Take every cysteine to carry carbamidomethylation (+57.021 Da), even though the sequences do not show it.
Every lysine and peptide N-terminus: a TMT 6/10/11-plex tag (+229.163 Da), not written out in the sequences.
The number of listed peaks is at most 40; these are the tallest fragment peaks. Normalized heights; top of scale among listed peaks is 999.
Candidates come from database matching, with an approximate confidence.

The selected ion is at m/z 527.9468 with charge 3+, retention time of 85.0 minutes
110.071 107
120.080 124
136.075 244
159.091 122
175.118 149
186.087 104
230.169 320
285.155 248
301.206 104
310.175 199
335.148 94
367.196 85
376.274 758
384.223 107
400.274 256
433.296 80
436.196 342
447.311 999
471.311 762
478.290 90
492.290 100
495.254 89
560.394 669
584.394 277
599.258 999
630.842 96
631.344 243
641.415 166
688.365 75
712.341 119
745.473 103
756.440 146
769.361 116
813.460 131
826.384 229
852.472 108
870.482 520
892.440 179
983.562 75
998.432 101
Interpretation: AVALGDGGLYTCR
Estimated probability: 99%
Alternative assignments: none found
Precursor mass error: +0.1 ppm | Bond coverage: 12 of 12 | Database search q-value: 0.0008 | From protein: Ig-like domain-containing protein (A1BG, A0ABI8APP3) | Location: 272-284 | Precursor neutral mass: 1580.819 Da | Cleavage: one end was not made by the enzyme | Order not shown by the fragments: none
Ion assignments: 136.075 [immonium Y] | 175.118 [y1] | 230.169 [cleaved tag] | 301.206 [b1] | 335.148 [y2] | 400.274 [b2] | 436.196 [y3] | 471.311 [b3] | 584.394 [b4] | 599.258 [y4] | 641.415 [b5] | 712.341 [y5] | 756.440 [b6] | 769.361 [y6] | 813.460 [b7] | 826.384 [y7] | 852.472 [b8-H2O] | 870.482 [b8] | 983.562 [b9] | 998.432 [y9]

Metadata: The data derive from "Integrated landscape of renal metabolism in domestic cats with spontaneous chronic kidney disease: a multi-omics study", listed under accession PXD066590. Source organism: Felis catus. Proteolysis: trypsin. Spectra were acquired on Orbitrap Fusion Lumos.